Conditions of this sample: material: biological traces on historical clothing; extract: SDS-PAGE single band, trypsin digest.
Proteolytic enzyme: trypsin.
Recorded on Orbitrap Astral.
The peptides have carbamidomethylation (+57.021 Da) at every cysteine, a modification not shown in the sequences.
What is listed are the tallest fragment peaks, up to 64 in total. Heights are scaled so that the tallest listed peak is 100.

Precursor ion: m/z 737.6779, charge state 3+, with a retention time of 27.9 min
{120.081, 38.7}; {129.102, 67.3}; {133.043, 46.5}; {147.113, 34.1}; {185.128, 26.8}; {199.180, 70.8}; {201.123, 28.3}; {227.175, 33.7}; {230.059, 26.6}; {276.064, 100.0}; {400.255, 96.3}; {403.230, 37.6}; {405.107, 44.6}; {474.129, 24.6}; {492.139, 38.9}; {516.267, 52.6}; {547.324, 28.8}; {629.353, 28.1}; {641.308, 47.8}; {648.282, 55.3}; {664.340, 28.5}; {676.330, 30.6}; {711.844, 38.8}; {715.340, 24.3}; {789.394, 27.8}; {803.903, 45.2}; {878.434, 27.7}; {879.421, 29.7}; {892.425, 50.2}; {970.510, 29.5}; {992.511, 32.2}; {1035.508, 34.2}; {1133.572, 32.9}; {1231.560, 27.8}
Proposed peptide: CDESIALAAM(+15.99)YTANHFPGVK [confident, 99%]
PTMs: oxidation on M10 | Elemental formula: C96H147N25O31S2 | Share of listed intensity explained: 54% | Cleavages seen: 11 of 19 | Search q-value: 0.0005 | Observed mass: 2210.012 Da
Fragment annotation:
immonium F: 120.081
y1-H2O: 129.102
a1: 133.043
y1: 147.113
internal IA: 185.128
internal SI: 201.123
b2: 276.064
y4: 400.255
b3: 405.107
b4-H2O: 474.129
b4: 492.139
y5: 547.324
y12(2+): 676.330
y13(2+): 711.844
y15(2+): 803.903
y9: 970.510
y10: 1133.572